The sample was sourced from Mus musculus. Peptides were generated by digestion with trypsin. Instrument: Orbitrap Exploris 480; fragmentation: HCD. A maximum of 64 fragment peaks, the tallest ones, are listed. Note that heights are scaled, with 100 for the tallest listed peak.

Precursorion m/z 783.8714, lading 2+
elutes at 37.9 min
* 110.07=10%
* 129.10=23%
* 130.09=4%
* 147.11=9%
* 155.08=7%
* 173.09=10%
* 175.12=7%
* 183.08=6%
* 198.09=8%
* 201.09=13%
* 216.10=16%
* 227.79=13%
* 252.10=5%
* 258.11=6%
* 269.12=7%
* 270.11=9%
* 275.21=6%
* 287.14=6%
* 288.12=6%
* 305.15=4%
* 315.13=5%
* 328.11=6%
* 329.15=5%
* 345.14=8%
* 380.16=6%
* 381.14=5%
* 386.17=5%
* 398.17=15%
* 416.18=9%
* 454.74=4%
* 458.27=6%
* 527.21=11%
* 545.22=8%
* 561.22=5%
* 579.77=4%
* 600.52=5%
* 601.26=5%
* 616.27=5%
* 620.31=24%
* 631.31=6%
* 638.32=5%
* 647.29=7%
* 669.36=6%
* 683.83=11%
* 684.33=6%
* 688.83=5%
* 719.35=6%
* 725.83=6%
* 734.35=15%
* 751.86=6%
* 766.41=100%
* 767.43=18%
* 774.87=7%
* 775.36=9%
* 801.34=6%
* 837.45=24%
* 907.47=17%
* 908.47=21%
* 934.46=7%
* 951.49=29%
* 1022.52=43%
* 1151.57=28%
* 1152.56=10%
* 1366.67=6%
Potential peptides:
* EASQEANAPGSSYKK 99%
PTMs: none
Calculated mass: 1565.7322 Da
Precursor mass error: -2.5 ppm
Backbone bonds with an ion: 11 of 14
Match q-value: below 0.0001
Protein's organism: Mus musculus
Labelled peaks: 147.11 -> y1; 275.21 -> y2; 669.36 -> y6; 766.41 -> y7; 837.45 -> y8; 951.49 -> y9; 1022.52 -> y10; 1151.57 -> y11; 1366.67 -> y13; 683.83 -> y13++; 719.35 -> y14++; 201.09 -> b2; 288.12 -> b3; 416.18 -> b4; 545.22 -> b5; 801.34 -> b8; 129.10 -> y1-H2O; 130.09 -> y1-NH3; 934.46 -> y9-NH3; 631.31 -> y12-H2O++; 183.08 -> b2-H2O; 270.11 -> b3-H2O; 398.17 -> b4-H2O; 527.21 -> b5-H2O; 173.09 -> a2; 774.87 -> precursor-H2O++; 775.36 -> precursor-NH3++; 155.08 -> internal-PG; 198.09 -> internal-SQ-H2O; 216.10 -> internal-SQ; 258.11 -> internal-QE; 269.12 -> internal-ASQ-H2O; 287.14 -> internal-ASQ; 315.13 -> internal-EAN; 329.15 -> internal-QEA; 345.14 -> internal-SQE; 386.17 -> internal-EANA; 620.31 -> internal-PGSSYK